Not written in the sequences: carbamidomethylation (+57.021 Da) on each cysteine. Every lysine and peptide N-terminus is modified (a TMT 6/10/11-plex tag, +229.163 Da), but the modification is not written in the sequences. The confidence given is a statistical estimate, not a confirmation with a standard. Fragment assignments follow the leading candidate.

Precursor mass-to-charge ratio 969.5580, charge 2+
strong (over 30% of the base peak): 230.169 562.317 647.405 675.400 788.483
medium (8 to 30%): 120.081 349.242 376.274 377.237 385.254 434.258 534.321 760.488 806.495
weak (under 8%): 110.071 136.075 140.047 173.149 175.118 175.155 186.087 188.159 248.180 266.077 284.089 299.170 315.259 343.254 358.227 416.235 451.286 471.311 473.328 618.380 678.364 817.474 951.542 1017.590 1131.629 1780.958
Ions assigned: tag ion = 230.17 | y3 = 385.25 | imm F = 120.08 | y1 = 175.12 | b1 = 358.23 | b2 = 471.31 | b8 = 1131.63 | b3 = 618.38 | b5 = 817.47 | b7 = 1017.59
Sequences that fit:
- QLFAQVTNPPIDPIR (confidence 0.90)
Modifications: only the fixed ones; Error: +4.0 ppm; Matched intensity: 20%; Species: Nematostella vectensis

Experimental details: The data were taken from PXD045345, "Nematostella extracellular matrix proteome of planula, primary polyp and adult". The sample derives from Nematostella vectensis. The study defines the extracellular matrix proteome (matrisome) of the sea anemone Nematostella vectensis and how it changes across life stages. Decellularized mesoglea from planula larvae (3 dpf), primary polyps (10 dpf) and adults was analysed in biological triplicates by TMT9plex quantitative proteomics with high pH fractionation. Experimental condition: material: decellularized mesoglea (extracellular matrix). Enzymatic digestion was performed using trypsin. The experiment used Q Exactive as its mass spectrometer.